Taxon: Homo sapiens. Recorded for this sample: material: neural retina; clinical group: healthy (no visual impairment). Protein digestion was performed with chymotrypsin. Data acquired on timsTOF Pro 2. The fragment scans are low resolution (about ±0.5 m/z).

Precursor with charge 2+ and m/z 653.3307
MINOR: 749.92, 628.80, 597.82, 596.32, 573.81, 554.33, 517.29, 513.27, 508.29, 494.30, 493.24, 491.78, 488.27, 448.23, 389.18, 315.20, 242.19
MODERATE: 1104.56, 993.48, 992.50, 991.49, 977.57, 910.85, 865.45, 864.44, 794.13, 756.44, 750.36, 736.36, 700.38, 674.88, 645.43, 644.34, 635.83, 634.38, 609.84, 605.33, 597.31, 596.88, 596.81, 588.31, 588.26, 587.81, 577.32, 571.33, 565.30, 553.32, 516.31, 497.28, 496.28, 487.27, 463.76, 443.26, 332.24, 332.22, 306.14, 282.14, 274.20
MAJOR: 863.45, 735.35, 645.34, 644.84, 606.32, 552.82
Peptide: SNLQKESRAC(+57.02)L
Est. probability: 0.99
Competing matches: -
Mods: carbamidomethylation on C10 | Chemical formula: C52H92N18O19S | Calculated mass: 1304.6507 Da | Precursor error: -2.9 ppm | Protein: Lamin-B1 (LMNB1, P20700) | Species: Homo sapiens | Measured neutral mass: 1304.647 Da
Ion assignments: y6 = 735.35 | y7 = 863.45 | y5 = 606.32 | y9(2+) = 552.82 | y8 = 991.49 | y10(2+) = 609.84 | y7 M+1 = 864.44 | y8 M+1 = 992.50 | y6 M+1 = 736.36 | y5-18 = 588.31 | b5-18 = 553.32 | b10(2+) = 587.81 | b5 = 571.33 | b6 = 700.38 | y8(2+) = 496.28 | b4 = 443.26 | precursor-18(2+) = 644.34 | y9 = 1104.56 | y2-18 = 274.20 | b3 = 315.20